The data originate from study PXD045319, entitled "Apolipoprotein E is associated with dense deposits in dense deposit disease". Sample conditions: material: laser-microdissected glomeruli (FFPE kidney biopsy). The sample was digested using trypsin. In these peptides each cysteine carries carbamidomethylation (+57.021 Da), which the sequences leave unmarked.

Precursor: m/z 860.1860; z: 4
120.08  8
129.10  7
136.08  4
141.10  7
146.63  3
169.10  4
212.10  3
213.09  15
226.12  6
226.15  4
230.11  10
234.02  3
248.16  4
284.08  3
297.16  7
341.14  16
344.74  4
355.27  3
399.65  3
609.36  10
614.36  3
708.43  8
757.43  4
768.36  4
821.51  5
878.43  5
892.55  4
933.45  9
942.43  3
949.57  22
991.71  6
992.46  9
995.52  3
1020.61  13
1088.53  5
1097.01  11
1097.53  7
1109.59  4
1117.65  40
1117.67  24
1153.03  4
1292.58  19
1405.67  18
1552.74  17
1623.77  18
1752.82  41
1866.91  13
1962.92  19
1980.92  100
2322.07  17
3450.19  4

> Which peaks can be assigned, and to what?
imm. F at 120.08, y1-18 at 129.10, internal PA-28 at 141.10, internal PA at 169.10, internal DP at 213.09, internal QP at 226.12, b2 at 226.15, y2 at 248.16, internal QPA at 297.16, internal PDQ at 341.14, y5 at 609.36, y12-18^2 at 614.36, y6 at 708.43, b13-17^2 at 768.36, y7 at 821.51, y8 at 892.55, b16^2 at 933.45, y9 at 949.57, y10 at 1020.61, b19^2 at 1097.01, y11 at 1117.67, b11 at 1292.58, b12 at 1405.67, b13 at 1552.74, b14 at 1623.77, b15 at 1752.82, b17-18 at 1962.92, b17 at 1980.92

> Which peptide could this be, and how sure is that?
#1 KPGSPWENVCHLFAELDPDQPAGAIVTFITK 99%

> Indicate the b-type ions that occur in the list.
b2, b11, b12, b13, b14, b15, b16, b17 and b19.

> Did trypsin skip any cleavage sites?
None.